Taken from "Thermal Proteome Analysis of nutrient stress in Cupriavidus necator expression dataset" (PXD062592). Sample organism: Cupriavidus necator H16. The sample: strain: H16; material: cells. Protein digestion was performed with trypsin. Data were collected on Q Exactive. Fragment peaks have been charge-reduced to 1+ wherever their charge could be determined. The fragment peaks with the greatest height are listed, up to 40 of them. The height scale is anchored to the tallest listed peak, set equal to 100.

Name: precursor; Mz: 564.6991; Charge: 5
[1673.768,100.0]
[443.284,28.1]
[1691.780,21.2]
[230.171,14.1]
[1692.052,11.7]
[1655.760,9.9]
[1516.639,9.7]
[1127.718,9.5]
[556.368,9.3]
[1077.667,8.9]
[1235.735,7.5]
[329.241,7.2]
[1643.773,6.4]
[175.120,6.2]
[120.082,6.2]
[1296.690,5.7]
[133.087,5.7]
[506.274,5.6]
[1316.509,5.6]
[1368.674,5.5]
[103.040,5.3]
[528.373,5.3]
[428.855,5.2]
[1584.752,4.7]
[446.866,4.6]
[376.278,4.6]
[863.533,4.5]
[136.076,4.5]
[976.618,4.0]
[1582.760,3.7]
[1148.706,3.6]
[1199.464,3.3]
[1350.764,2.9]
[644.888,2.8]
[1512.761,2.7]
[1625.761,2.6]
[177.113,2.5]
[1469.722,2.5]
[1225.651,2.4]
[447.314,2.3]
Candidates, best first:
1. (tmt)-VNIPSQVTFDTDSATIK(tmt)PSFR with a calcium ion in place of two protons (+37.947 Da); the site is not settled (probable, 90%)
Protein match: OmpA family protein (H16_A2944, Q0K7K1) | Position in protein: 99-119 | Taxon: Cupriavidus necator
Annotation: {"y1": 175.12, "y4": 506.27, "y5": 863.53, "y6": 976.62, "y7": 1077.67, "y8": 1148.71, "y9": 1235.74, "y10": 1350.76, "b1": 329.24, "b2": 443.28, "b3": 556.37, "b10": 1368.67, "b11": 1469.72, "b12": 1584.75, "a3": 528.37, "imm. F": 120.08, "intact tag": 230.17}